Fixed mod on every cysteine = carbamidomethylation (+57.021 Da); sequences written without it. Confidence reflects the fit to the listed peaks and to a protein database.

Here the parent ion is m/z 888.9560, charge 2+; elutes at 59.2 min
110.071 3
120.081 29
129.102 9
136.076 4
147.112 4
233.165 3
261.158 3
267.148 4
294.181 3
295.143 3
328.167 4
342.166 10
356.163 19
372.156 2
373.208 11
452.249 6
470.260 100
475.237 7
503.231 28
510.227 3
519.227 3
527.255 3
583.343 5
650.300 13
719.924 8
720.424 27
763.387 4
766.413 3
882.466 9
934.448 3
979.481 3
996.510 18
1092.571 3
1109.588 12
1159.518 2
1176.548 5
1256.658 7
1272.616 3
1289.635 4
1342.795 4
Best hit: Q(deam)MIFFLNGNQLPPEK - 0.65 / QMIFFLNGNQLPPEK picked at isotope +1 - 0.35
Protein match: RING finger and SPRY domain-containing protein 1 (RSPRY1, Q96DX4) | Taxon: Homo sapiens | Measured neutral mass: 1775.897 Da
Assignments for the first candidate: {"120.081": "imm. F", "129.102": "y1-H2O", "147.112": "y1", "233.165": "internal-IF-CO", "261.158": "internal-IF", "267.148": "internal-FF-CO", "295.143": "internal-FF", "356.163": "b3-H2O", "373.208": "y3", "452.249": "y4-H2O", "470.260": "y4", "503.231": "b4-H2O", "583.343": "y5", "650.300": "b5-H2O", "763.387": "b6-H2O", "882.466": "y8", "934.448": "b8-H2O", "979.481": "y9-NH3", "996.510": "y9", "1092.571": "y10-NH3", "1109.588": "y10", "1176.548": "b10-H2O", "1256.658": "y11", "1289.635": "b11-H2O"}

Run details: Species sampled: Homo sapiens. Protease for the digest: trypsin. Ions fragmented via HCD.